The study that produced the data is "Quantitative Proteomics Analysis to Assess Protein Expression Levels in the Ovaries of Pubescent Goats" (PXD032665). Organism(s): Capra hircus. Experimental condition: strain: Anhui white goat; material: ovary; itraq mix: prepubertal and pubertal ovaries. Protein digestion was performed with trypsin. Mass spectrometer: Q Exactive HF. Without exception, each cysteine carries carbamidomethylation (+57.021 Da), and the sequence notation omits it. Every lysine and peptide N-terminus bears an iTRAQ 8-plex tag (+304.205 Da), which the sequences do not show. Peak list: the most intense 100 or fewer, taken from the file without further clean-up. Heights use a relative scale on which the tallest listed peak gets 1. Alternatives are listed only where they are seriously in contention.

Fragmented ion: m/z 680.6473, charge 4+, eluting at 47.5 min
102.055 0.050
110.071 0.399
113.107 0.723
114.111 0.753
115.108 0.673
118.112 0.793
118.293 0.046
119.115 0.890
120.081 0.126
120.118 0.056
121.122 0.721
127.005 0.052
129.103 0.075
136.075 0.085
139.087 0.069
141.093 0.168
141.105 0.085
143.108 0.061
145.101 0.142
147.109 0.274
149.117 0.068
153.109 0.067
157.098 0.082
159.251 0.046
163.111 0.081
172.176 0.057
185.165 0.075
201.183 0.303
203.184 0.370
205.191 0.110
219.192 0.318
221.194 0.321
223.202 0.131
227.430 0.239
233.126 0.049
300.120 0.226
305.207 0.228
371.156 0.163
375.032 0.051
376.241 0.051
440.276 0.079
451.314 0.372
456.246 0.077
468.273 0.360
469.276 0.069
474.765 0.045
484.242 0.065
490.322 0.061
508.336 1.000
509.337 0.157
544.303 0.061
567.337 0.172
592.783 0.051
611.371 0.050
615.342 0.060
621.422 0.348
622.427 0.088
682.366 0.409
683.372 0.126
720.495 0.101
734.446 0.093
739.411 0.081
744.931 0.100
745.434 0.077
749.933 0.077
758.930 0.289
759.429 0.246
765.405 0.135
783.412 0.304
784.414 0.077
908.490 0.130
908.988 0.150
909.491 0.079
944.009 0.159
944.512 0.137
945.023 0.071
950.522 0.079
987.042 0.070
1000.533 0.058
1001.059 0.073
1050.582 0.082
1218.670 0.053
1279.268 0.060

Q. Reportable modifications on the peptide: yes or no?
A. Negative.

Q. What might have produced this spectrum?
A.
* YVDTPFGKPSDALVLGK (confidence 99%)

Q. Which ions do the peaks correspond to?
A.
tag reporter	113.107
tag reporter	114.111
tag reporter	115.108
tag reporter	118.112
tag reporter	119.115
tag reporter	120.118
tag reporter	121.122
immonium Y	136.075
PSDA internal	371.156
a_1	440.276
y_1	451.314
b_1	468.273
b_1 isotope	469.276
y_2-H2O	490.322
y_2	508.336
y_2 isotope	509.337
b_2	567.337
y_3	621.422
y_3 isotope	622.427
b_3	682.366
b_3 isotope	683.372
y_4	720.495
PFGK internal	734.446
b_8-H2O²⁺	749.933
b_8²⁺	758.930
b_8²⁺ isotope	759.429
b_4-H2O	765.405
b_4	783.412
b_4 isotope	784.414
b_11²⁺	908.490
b_11²⁺ isotope	908.988
b_11²⁺ 2nd isotope	909.491
b_12²⁺	944.009
b_12²⁺ isotope	944.512
b_13²⁺	1000.533

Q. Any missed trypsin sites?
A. The peptide contains none.

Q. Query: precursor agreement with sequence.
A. Theory gives m/z 680.6504; the error is then -4.5 ppm.

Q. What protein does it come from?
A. S-methyl-5'-thioadenosine phosphorylase (MTAP, A0A452EN12), residues 33 to 49.